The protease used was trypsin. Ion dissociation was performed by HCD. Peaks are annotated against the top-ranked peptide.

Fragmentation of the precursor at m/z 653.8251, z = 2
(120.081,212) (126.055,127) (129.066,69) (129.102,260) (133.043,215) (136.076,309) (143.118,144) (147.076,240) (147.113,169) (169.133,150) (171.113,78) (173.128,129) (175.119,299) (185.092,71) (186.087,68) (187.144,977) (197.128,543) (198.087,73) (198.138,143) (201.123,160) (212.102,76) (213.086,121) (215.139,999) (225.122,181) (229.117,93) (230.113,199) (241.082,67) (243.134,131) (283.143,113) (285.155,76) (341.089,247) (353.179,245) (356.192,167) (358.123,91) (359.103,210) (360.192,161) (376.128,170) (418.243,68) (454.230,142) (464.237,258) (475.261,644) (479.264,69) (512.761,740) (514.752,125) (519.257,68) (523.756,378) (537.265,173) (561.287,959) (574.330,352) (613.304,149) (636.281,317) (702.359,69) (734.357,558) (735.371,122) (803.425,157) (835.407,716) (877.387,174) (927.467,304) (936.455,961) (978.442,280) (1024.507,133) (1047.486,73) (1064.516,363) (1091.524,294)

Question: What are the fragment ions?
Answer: Imm-C(cam) (133.043), y1+ (175.119), a2+ (215.139), b2-H2O+ (225.122), b2+ (243.134), b3-H2O+ (353.179), y4+ (418.243), b4-H2O+ (454.230), y5+ (475.261), y10-H2O++ (523.756), y6+ (574.330), y7+ (734.357), y8+ (835.407), y9+ (936.455), y10-NH3+ (1047.486), y10+ (1064.516)

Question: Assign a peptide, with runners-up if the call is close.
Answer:
- EIQTTC[Carbamidomethyl]VGGSVR (confidence 99%)

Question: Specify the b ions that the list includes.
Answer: b2.